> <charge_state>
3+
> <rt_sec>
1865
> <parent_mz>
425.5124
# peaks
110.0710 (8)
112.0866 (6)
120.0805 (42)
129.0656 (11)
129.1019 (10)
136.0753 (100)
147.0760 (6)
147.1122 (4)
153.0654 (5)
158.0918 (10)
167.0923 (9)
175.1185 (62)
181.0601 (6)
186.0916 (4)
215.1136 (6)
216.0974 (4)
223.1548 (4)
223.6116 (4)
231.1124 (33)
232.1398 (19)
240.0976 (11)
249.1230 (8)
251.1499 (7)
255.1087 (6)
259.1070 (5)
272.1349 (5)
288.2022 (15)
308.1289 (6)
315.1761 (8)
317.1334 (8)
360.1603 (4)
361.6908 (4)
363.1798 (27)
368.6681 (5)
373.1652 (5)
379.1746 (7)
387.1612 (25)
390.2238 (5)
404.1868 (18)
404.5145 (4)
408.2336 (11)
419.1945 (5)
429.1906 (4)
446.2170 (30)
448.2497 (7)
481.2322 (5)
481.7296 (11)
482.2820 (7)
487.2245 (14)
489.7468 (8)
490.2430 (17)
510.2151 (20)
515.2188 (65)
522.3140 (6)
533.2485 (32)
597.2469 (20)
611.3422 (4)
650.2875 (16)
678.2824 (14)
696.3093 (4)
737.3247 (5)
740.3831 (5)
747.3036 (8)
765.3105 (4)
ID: DRDQYSM[Oxidation]MGR (moderate, 70%); or DRDQYSMM[Oxidation]GR (very weak, 30%)
The peaks do not settle the modification site.
Neutral mass: 1273.515 Da
Marked peaks for the first candidate: 175.1185 -> y1, 232.1398 -> y2, 363.1798 -> y3, 510.2151 -> y4, 597.2469 -> y5, 272.1349 -> b2, 387.1612 -> b3, 515.2188 -> b4, 678.2824 -> b5, 765.3105 -> b6, 158.0918 -> y1-NH3, 215.1136 -> y2-NH3, 446.2170 -> y4-CH4SO, 533.2485 -> y5-CH4SO, 696.3093 -> y6-CH4SO, 255.1087 -> b2-NH3, 747.3036 -> b6-H2O, 487.2245 -> a4, 650.2875 -> a5, 737.3247 -> a6, 112.0866 -> R-NH3 immonium, 136.0753 -> Y immonium

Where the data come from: Sample conditions: organism: Brassica napus; material: rapeseed protein isolate; extract: alkaline extraction, acid precipitation, soluble at pH 7.2, ultrafiltration 3 kDa. Digestion protease: trypsin. Spectra from Orbitrap Exploris 480, fragmentation method HCD.